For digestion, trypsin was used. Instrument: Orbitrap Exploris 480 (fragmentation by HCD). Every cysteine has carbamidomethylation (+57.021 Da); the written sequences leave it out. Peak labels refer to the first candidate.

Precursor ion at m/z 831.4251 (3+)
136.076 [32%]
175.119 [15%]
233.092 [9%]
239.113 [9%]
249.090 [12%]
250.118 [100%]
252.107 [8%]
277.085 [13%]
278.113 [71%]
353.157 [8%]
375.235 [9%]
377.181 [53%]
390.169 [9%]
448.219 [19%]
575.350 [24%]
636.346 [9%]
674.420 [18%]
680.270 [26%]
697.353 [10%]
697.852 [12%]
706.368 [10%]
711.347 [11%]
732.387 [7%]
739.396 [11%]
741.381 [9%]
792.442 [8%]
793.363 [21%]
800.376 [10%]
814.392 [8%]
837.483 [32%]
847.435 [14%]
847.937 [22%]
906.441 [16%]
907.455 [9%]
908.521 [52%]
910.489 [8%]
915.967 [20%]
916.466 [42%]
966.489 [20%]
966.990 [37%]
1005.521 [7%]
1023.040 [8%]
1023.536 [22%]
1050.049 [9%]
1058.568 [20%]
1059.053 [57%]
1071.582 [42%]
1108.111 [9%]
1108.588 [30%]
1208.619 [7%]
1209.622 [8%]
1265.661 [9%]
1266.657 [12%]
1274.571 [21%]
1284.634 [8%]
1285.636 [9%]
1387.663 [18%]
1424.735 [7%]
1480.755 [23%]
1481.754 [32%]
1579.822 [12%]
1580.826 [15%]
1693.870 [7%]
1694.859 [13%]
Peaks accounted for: {"175.119": "y1", "375.235": "y3", "575.350": "y5", "674.420": "y6", "837.483": "y7", "908.521": "y8", "1071.582": "y9", "1265.661": "y11", "1480.755": "y14", "1579.822": "y15", "1693.870": "y16", "847.435": "y16^2", "915.967": "y17^2", "966.489": "y18^2", "1023.040": "y19^2", "278.113": "b2", "377.181": "b3", "448.219": "b4", "1284.634": "b13", "711.347": "b14^2", "907.455": "y17-17^2", "250.118": "a2", "239.113": "int(TH)", "252.107": "int(HN)", "353.157": "int(THN)", "136.076": "imm(Y)", "847.937": "y16^2 13C", "916.466": "y17^2 13C", "966.990": "y18^2 13C", "1266.657": "y11 13C", "1285.636": "b13 13C", "1481.754": "y14 13C", "1580.826": "y15 13C", "1694.859": "y16 13C"}
Best candidate: NYVALTHNVGGTGHYAYVSILSR
Estimated confidence: 0.99
Mods: none
Calculated monoisotopic mass: 2491.2608 Da
Explained intensity: 66%
Observed mass: 2491.253 Da
Residues the ladder does not order: N1-Y2, G10-T12, S19-I20, L21-S22